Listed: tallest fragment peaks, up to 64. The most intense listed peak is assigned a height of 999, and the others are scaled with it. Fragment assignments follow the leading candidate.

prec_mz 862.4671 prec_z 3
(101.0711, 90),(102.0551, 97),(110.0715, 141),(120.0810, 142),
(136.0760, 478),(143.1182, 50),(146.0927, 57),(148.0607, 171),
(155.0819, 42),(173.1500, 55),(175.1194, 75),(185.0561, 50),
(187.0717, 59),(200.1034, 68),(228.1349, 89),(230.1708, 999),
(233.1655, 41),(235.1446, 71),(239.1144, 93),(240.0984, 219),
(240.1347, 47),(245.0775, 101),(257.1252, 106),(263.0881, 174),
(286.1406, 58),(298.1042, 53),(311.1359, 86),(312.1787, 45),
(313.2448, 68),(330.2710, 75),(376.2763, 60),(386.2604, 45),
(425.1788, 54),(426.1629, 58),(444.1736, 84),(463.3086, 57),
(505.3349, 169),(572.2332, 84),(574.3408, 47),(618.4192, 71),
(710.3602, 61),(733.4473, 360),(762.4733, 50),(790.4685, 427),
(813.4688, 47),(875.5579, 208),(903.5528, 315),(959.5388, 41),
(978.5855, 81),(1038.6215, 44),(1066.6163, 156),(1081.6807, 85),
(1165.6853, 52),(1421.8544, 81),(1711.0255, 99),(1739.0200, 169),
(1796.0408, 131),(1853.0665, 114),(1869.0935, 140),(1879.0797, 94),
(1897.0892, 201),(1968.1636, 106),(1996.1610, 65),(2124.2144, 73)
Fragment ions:
ion	m/z
y1	148.0607
y2	263.0881
b2	505.3349
b3	618.4192
b4	733.4473
b5	790.4685
b6	903.5528
b7	1066.6163
b8	1165.6853
b11	1739.0200
b12	1796.0408
b13	1897.0892
b14	1996.1610
b15	2124.2144
y2-H2O	245.0775
y4-H2O	444.1736
y5-H2O	572.2332
b8-H2O^2+	574.3408
b13-H2O	1879.0797
a1	330.2710
a5	762.4733
a6	875.5579
a7	1038.6215
a11	1711.0255
a13	1869.0935
a14	1968.1636
AD internal	187.0717
QA internal	200.1034
VQ internal	228.1349
QQ internal	257.1252
LDG internal	286.1406
imm. Q	101.0711
imm. E	102.0551
imm. F	120.0810
imm. Y	136.0760
cleaved tag	230.1708
Sequence: K[TMT6plex]FLDGIYVSEK[TMT6plex]GTVQQADE
Posterior probability: 99%
Elemental formula: C110[13C]8H187N25[15N]2O37
Calculated mass: 2584.3790 Da
Precursor mass error: +0.2 ppm
Matched intensity: 75%
Bonds covered: 14 of 18
Observed mass: 2584.379 Da

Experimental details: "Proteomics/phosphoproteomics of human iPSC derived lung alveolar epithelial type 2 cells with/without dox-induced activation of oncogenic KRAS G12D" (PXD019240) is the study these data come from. The biological material was derived from Homo sapiens. Sample conditions: strain: iPSC line with NKX2-1 GFP and SFTPC tdTomato reporters; material: iPSC-derived alveolar epithelial type 2 cells; genotype: doxycycline-inducible KRAS G12D in AAVS1; extract: whole proteome; tmt mix: doxycycline vs vehicle. The peptides come from proteins digested with trypsin. Instrument of acquisition: Q Exactive HF-X. These are deconvoluted peaks, so an ion of higher charge, the precursor included, can appear at its 1+ m/z.